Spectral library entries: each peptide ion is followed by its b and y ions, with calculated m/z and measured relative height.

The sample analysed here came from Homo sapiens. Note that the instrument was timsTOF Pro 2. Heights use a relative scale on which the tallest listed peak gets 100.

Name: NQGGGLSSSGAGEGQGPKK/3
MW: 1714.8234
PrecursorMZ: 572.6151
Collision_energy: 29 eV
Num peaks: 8
429.282 39 y4
508.262 100 y11(2+)
527.257 51 b6
595.294 85 y13(2+)
651.836 68 y14(2+)
680.347 53 y15(2+)
737.368 99 y17(2+)
800.426 53 y8

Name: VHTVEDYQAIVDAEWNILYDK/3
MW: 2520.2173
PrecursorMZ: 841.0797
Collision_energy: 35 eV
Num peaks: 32
422.695 84 b7(2+)
425.203 67 y3
486.725 65 b8(2+)
522.243 97 b9(2+)
538.287 98 y4
566.293 33 b5
578.785 87 b10(2+)
628.320 87 b11(2+)
633.804 25 y10(2+)
651.371 49 y5
681.320 50 b6
683.338 18 y11(2+)
685.833 100 b12(2+)
721.352 61 b13(2+)
739.880 48 y12(2+)
765.414 42 y6
785.873 40 b14(2+)
844.384 41 b7
878.912 75 b15(2+)
935.934 25 b16(2+)
951.493 25 y7
972.442 40 b8
992.476 66 b17(2+)
1043.479 81 b9
1049.018 66 b18(2+)
1080.536 57 y8
1151.573 69 y9
1156.563 49 b10
1255.632 20 b11
1266.600 45 y10
1365.668 79 y11
1441.696 21 b13

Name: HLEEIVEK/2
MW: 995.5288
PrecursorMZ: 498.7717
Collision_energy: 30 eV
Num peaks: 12
251.150 55 b2
276.155 100 y2
375.224 38 y3
380.193 54 b3
488.308 43 y4
509.235 44 b4
617.350 41 y5
622.320 36 b5
721.388 62 b6
746.393 90 y6
850.430 60 b7
859.477 71 y7

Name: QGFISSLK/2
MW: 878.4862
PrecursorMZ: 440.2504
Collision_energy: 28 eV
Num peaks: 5
434.261 54 y4
547.345 100 y5
694.413 32 y6
733.388 36 b7
751.435 51 y7

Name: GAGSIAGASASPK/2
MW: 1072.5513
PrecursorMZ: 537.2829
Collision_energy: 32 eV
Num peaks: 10
244.166 30 y2
273.119 25 b4
386.203 46 b5
489.267 36 y5
560.304 35 y6
617.325 100 y7
688.362 74 y8
801.446 53 y9
888.479 18 y10
945.500 36 y11

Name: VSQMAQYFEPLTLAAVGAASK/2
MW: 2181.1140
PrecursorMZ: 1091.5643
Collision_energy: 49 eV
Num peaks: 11
315.166 86 b3
433.241 80 y5
446.207 100 b4
517.244 73 b5
603.346 64 y7
645.302 63 b6
674.383 59 y8
888.515 68 y10
1098.652 55 y12
1227.694 62 y13
1374.763 47 y14